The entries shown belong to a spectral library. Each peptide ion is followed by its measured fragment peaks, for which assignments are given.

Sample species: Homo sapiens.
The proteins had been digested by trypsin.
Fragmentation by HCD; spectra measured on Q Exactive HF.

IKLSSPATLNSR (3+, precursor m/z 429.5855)
120.081 17
129.102 48
130.086 4
133.061 19
136.076 14
143.118 9
147.113 8
149.045 13
156.102 6
167.055 9
169.097 4
171.113 6
173.128 10
175.119 18 y1+
183.112 5
185.165 8
187.144 10
197.128 5
201.123 11
208.953 12
215.139 6
225.043 13
225.073 10
227.049 12
229.118 7
229.154 15
233.010 5
239.105 19
242.150 4
242.186 5 b2+
243.054 10
243.071 13
244.165 7
245.058 11
262.151 6 y2+
269.011 5
269.033 7
269.051 5
270.145 5 internal PAT
287.021 7
287.043 9
299.699 5
341.017 21
349.123 6
359.028 52
359.166 5 y3-NH3+
367.084 7
370.705 12 y7-H2O++
371.078 13
376.193 30 y3+
385.094 8
385.255 4
393.112 100
411.122 56
444.244 6
489.278 26 y4+
517.298 7
529.333 9 b5+
590.325 39 y5+
643.350 7 y6-H2O+
645.398 5
661.361 10 y6+
672.407 4
740.405 11 y7-H2O+
Chance of being right: 0.99

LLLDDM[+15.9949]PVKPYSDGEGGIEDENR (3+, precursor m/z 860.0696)
120.081 2
129.102 14
136.076 6 immonium Y
147.113 3
169.133 5
175.119 8 y1+
183.027 2
193.123 3
197.128 3
199.181 22 a2+
203.103 3
210.026 5
221.096 3
227.175 17 b2+
228.135 3 internal GGI
231.097 6
239.106 100
241.664 2
268.165 2
279.135 4
289.161 5 y2+
325.224 6 internal PVK
344.145 3 internal LDD
378.095 3 internal DDM[+15.9949]
418.205 6 y3+
438.235 3
491.179 4 internal LDDM[+15.9949]
533.234 5 y4+
539.123 3
545.767 3
662.273 7 y5+
691.335 3
811.768 3
832.384 5 y7+
833.382 5 y15++
833.869 3
839.742 3
889.405 10 y8+
912.432 3
973.453 4
1030.463 3
1075.467 7 y10+
1145.031 4
1191.487 3
1195.580 3
1238.545 4
1277.537 4 y12+
1279.529 3
1537.635 13 y14+
2201.188 3
Chance of being right: 0.99

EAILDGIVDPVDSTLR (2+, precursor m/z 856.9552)
129.339 11
136.076 31
163.112 34
169.134 13
183.076 16 b2-H2O+
201.087 26 b2+
229.119 13 internal LD
238.674 12
239.106 25
243.134 25
314.171 37 b3+
384.759 12
390.091 14
476.285 24 y4+
500.621 11
530.280 13
599.298 19 b6+
637.596 13
781.314 15
787.431 100 y7+
902.468 19 y8+
989.436 28
991.553 15
1001.529 38 y9+
1171.633 23 y11+
1286.663 33 y12+
1351.662 15
Chance of being right: 0.99